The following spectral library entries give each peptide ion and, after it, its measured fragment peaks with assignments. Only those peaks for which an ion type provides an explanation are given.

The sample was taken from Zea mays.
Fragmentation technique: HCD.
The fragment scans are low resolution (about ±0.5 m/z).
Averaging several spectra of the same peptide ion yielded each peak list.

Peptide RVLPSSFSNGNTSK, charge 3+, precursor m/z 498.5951
[120.2 0.80] [imm F]
[129.1 0.98] [a_1 or y_1-H2O]
[147.1 0.82] [y_1]
[341.3 0.31] [a_3]
[369.3 1.00] [b_3]
[506.3 0.42] [y_5]
[535.4 0.48] [b_5-H2O]
[553.4 0.46] [b_5]
[563.4 0.38] [y_11++]
[620.3 0.52] [y_6]
[640.4 0.98] [b_6]
[641.4 0.31] [b_6 isotope]
[707.4 0.96] [y_7]
[708.4 0.32] [y_7 isotope]
[759.5 0.33] [a_7]
[971.5 0.33] [b_9-NH3]
Confidence: almost certain

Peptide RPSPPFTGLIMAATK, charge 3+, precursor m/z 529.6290
[147.1 0.47] [y_1]
[341.1 0.66] [b_3]
[438.2 0.42] [b_4]
[634.3 1.00] [y_6]
[747.4 0.23] [y_7]
[783.4 0.12] [b_7]
[804.4 0.50] [y_8]
[805.4 0.25] [y_8 isotope]
[840.4 0.85] [b_8]
[841.4 0.45] [b_8 isotope]
[953.5 0.37] [b_9]
Confidence: almost certain